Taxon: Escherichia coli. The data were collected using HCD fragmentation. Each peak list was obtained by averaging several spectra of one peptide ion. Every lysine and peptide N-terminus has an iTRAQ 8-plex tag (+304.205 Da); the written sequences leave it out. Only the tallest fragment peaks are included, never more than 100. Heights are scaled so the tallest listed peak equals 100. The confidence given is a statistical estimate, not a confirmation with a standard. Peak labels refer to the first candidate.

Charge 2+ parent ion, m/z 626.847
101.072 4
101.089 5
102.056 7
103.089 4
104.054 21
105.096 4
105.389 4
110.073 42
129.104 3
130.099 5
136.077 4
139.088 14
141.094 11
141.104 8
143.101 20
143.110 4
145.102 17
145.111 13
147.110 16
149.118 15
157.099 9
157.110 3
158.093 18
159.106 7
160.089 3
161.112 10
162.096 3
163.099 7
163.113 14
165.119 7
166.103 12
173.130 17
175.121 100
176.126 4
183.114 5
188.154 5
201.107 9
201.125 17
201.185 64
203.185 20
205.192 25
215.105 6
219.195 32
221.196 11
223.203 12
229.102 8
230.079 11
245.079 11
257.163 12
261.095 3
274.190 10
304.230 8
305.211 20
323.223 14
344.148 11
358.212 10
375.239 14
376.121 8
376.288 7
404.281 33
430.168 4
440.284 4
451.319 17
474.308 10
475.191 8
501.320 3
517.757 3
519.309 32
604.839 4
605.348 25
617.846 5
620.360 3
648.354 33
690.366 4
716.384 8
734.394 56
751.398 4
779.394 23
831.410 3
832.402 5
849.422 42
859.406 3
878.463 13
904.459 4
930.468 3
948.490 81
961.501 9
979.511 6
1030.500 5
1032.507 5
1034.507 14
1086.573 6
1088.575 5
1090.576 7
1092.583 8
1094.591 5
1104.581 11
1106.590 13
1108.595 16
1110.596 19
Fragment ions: 175.121 y1 +R, 274.190 y2 +V, 375.239 y3 +T, 474.308 y4 +V, 605.348 y5 +M, 734.394 y6 +E, 849.422 y7 +D, 404.281 b1 +V, 519.309 b2 +D, 648.354 b3 +E, 779.394 b4 +M, 878.463 b5 +V, 979.511 b6 +T, 157.110 y1-18, 158.093 y1-17, 257.163 y2-17, 358.212 y3-17, 716.384 y6-18, 831.410 y7-18, 832.402 y7-17, 961.501 b6-18, 376.288 a1, 620.360 a3, 751.398 a4, 617.846 prec-18(2+), 376.121 internal-DEM, 475.191 internal-DEMV, 102.056 Imm-E, 104.054 Imm-M, 305.211 whole tag, 176.126 y1+i
Sequences that fit:
1. VDEMVTVR, probability 99%
Modified residues: only the fixed ones | Formula: C46[13C]7H93N14[15N]O17S | Bonds covered: 7 of 7 | Protein: GTP cyclohydrolase 1 (folE, P0A6T5) | Residues whose order the peaks leave open: none